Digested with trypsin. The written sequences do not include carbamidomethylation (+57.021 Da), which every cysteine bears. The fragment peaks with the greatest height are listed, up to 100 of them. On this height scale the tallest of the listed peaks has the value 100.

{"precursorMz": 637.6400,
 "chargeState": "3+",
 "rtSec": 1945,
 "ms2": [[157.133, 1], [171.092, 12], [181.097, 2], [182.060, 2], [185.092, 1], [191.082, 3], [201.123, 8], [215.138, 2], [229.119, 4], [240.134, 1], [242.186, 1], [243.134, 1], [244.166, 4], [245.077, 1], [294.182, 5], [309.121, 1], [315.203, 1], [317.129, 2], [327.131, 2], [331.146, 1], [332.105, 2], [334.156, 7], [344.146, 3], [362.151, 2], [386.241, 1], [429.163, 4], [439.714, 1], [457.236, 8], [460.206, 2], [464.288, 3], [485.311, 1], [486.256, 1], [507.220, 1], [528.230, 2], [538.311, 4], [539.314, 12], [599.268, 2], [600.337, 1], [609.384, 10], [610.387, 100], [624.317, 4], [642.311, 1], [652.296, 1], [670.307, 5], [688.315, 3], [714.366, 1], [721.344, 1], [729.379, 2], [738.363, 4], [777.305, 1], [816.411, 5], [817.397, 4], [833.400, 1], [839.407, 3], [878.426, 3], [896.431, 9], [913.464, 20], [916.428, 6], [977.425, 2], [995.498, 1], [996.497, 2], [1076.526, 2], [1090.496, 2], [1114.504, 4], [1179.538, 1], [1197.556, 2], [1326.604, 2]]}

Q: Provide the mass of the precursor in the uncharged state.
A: Applying (m/z − 1.00728) × 3 yields 1909.898 Da.

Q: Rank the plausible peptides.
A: VEDLKESDVGTNCGLFK
Confidence: probable, 90%

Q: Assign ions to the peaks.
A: {"a2": 201.123, "b2": 229.119, "y2": 294.182, "int(CGL)": 331.146, "int(NCG)": 332.105, "b3": 344.146, "y8-H2O^2": 439.714, "b4": 457.236, "int(KESD)": 460.206, "y4": 464.288, "int(EDLK)": 486.256, "y5": 624.317, "b6": 714.366, "y6-NH3": 721.344, "y6": 738.363, "y15-NH3^2": 833.400, "y7": 839.407, "y8-H2O": 878.426, "y8": 896.431, "b8": 916.428, "y9": 995.498, "y9 13C": 996.497, "y11-H2O": 1179.538, "y11": 1197.556, "y12": 1326.604}

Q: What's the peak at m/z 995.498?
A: The identity of the m/z 995.498 peak is y9: the last 9 residues (VGTNCGLFK), charge 1+.

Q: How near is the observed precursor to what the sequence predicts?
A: Error in ppm: -5.7 (calculated m/z 637.6437).

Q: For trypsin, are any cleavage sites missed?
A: Number missed: 1, directly after K5.